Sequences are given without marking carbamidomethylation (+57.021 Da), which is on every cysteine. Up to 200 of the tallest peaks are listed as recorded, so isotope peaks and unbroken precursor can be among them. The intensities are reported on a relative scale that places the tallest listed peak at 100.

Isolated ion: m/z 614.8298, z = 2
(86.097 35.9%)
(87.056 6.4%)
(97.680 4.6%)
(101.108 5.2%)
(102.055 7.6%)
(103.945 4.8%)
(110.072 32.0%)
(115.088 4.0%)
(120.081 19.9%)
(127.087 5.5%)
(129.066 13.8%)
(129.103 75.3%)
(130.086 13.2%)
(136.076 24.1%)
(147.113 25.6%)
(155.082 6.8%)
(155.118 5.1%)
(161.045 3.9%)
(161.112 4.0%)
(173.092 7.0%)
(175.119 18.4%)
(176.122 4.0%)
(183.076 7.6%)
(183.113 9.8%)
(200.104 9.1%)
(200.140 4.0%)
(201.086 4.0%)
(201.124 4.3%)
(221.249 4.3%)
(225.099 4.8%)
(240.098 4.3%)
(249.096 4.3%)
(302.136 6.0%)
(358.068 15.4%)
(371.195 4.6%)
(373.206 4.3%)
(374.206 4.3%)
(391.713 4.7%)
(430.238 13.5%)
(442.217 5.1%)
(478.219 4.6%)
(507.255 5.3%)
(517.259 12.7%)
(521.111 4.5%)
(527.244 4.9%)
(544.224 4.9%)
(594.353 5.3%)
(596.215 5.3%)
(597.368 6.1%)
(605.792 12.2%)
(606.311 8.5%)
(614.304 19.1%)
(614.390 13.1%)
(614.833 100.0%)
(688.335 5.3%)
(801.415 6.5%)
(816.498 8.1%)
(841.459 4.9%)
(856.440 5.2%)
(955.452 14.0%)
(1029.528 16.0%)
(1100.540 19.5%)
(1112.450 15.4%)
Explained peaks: 147.113 y1 +K | 373.206 y3 +PE | 430.238 y4 +G | 517.259 y5 +S | 1029.528 y10 | 1100.540 y11 +A | 200.140 b2 +KA | 856.440 b9 | 129.103 y1-H2O | 130.086 y1-NH3 | 183.113 b2-NH3 | 391.713 b8-NH3++ | 101.108 a1 | 606.311 precursor-NH3++ | 614.833 precursor++ | 86.097 immonium L/I | 87.056 immonium N | 102.055 immonium E
Best hit: KAGDNLLSGPEK
P(correct): 99%
PTMs: none
Molecular formula: C52H89N15O19
Calculated mass: 1227.6459 Da
Mass error: -0.7 ppm
Cleavages seen: 6 of 11
Taxon: Enterobacter cloacae

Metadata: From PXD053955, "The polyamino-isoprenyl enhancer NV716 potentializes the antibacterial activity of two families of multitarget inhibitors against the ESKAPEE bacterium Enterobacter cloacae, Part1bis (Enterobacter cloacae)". Species sampled: Enterobacter cloacae. The sample: strain: ATCC 23355; material: cell lysate; extract: streptavidin enrichment of click-labelled proteins. The digestion used trypsin. Instrument = Q Exactive Plus. Multiply charged fragments may be listed at their singly charged m/z, since the data were charge-deconvoluted.